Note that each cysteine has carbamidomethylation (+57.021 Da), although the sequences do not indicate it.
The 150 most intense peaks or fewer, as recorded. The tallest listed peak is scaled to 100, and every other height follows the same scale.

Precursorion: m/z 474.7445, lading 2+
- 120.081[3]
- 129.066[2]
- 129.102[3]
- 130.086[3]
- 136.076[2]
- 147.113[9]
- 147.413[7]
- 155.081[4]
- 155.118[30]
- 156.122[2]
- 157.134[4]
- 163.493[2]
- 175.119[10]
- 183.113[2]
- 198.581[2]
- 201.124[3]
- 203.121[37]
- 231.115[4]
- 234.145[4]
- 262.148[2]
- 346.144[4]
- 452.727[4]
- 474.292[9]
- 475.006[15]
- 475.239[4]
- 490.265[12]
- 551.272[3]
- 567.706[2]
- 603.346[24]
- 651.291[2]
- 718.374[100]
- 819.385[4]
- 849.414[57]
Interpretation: VMDLESVR
ID confidence: high, 99%
Competing matches: none found
Modified residues: none
Molecular formula: C39H69N11O14S
Calculated mass: 947.4746 Da
Mass error: -0.2 ppm
Backbone bonds with an ion: 5 of 7
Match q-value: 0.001
Precursor neutral mass: 947.474 Da
Explained peaks:
718.374,y(6)
849.414,y(7)
203.121,a(2)
603.346,y(5)
490.265,y(4)
175.119,y(1)
231.115,b(2)
346.144,b(3)

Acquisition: The study's record names Spodoptera frugiperda and Trichoplusia ni. Sample details: strain: High Five; material: cells; extract: tryptic peptides, high pH reversed-phase prefractionated; method: MaxQuant Andromeda peak list, HCD FTMS. Digestion was done with trypsin. Fragments with a clear isotope pattern were recalculated as singly charged ions.